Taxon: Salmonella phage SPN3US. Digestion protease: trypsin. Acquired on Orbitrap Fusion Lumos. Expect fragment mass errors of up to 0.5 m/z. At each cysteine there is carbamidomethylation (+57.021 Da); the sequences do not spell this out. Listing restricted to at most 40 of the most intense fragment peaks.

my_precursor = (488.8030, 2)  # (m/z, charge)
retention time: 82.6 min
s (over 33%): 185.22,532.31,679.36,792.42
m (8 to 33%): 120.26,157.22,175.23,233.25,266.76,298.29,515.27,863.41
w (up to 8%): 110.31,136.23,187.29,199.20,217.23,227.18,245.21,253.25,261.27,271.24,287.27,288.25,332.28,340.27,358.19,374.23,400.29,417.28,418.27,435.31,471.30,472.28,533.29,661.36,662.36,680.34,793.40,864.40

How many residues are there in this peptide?
8 amino acid residues.

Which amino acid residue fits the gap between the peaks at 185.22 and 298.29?
The gap is 113.07, which matches leucine or isoleucine (L/I), residue mass 113.08.

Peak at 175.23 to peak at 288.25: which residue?
The peaks are 113.02 apart, matching leucine or isoleucine (L/I) with residue mass 113.08.

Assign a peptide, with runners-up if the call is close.
LALFPFIR (99%)

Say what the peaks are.
175.23 (y1) | 288.25 (y2) | 435.31 (y3) | 532.31 (y4) | 266.76 (y4 2+) | 679.36 (y5) | 340.27 (y5 2+) | 792.42 (y6) | 863.41 (y7) | 185.22 (b2) | 298.29 (b3) | 271.24 (y2-NH3) | 515.27 (y4-NH3) | 662.36 (y5-NH3) | 157.22 (a2) | 120.26 (imm. F) | 533.29 (y4 iso1) | 680.34 (y5 iso1) | 793.40 (y6 iso1) | 864.40 (y7 iso1)

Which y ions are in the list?
y1, y2, y3, y4, y5, y6 and y7.